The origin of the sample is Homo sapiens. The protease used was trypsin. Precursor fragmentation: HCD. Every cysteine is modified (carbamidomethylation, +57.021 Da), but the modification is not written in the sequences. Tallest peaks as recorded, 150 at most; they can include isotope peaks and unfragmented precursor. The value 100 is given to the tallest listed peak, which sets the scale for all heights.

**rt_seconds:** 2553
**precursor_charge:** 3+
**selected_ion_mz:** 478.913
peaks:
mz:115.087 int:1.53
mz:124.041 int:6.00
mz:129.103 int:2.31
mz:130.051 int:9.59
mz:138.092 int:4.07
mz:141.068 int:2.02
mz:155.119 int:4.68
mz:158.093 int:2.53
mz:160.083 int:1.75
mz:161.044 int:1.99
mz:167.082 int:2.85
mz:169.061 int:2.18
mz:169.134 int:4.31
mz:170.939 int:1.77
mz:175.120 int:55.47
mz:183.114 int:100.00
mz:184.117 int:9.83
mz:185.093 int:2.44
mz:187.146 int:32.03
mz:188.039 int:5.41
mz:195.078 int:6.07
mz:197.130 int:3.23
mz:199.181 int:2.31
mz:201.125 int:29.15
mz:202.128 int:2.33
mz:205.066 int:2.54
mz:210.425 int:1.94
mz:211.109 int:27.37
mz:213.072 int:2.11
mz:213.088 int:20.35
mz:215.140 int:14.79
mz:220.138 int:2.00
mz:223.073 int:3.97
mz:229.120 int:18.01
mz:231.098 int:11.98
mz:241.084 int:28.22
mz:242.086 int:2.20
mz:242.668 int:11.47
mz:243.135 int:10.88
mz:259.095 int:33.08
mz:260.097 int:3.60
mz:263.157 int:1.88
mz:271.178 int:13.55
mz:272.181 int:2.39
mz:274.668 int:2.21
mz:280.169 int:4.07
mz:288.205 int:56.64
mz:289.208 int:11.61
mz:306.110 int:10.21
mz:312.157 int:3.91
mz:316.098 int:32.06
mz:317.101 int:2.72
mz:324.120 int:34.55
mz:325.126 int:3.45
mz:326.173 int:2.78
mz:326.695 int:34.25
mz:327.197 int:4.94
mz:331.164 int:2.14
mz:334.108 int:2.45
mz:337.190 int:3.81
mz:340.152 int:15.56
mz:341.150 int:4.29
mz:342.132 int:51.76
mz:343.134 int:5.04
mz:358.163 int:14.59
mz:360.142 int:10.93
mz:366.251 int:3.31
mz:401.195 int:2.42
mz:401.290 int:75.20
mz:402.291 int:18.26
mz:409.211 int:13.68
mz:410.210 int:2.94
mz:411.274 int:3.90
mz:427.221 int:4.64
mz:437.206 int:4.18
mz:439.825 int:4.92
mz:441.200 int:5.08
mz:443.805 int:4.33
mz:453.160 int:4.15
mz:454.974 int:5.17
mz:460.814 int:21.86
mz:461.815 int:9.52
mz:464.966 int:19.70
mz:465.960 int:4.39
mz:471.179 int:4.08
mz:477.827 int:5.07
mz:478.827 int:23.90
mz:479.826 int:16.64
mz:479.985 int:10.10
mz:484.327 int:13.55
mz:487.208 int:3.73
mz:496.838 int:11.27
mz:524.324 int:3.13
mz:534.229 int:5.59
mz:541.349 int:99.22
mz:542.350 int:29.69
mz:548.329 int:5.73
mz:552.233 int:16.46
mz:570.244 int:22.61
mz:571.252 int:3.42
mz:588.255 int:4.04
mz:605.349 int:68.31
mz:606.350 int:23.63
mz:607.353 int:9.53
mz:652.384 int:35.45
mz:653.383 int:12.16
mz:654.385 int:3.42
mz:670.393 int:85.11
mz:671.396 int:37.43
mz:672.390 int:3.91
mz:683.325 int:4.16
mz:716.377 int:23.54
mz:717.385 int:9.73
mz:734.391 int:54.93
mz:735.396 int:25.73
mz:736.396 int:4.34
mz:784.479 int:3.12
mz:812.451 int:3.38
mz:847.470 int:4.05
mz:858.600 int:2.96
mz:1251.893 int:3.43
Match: EVEETIEGM[+15.9949]LLR, 0.99
Mods: oxidation on M9; Elemental formula: C60H103N15O23S; Cleavages seen: 10 of 11; Source protein: Breast carcinoma-amplified sequence 4 (BCAS4, Q8TDM0); Residues: 63-74; Precursor neutral mass: 1433.717 Da; Order taken from the database: E1-V2
Assignments: {"175.12": "y1", "288.21": "y2", "401.29": "y3", "548.33": "y4", "274.67": "y4 2+", "605.35": "y5", "734.39": "y6", "847.47": "y7", "229.12": "b2", "358.16": "b3", "487.21": "b4", "588.26": "b5", "158.09": "y1-NH3", "271.18": "y2-NH3", "484.33": "y4-CH4SO", "242.67": "y4-CH4SO 2+", "541.35": "y5-CH4SO", "670.39": "y6-CH4SO", "716.38": "y6-H2O", "211.11": "b2-H2O", "340.15": "b3-H2O", "570.24": "b5-H2O", "683.33": "b6-H2O", "201.13": "a2", "316.10": "int(EGM[+15.9949]-H2O)", "334.11": "int(EGM[+15.9949])", "342.13": "int(EET-H2O)", "360.14": "int(EET)", "202.13": "a2 isotope", "272.18": "y2-NH3 isotope", "289.21": "y2 isotope", "317.10": "int(EGM[+15.9949]-H2O) isotope", "343.13": "int(EET-H2O) isotope", "402.29": "y3 isotope", "542.35": "y5-CH4SO isotope", "571.25": "b5-H2O isotope", "606.35": "y5 isotope", "607.35": "y5 2nd isotope", "671.40": "y6-CH4SO isotope", "717.39": "y6-H2O isotope", "735.40": "y6 isotope", "736.40": "y6 2nd isotope"}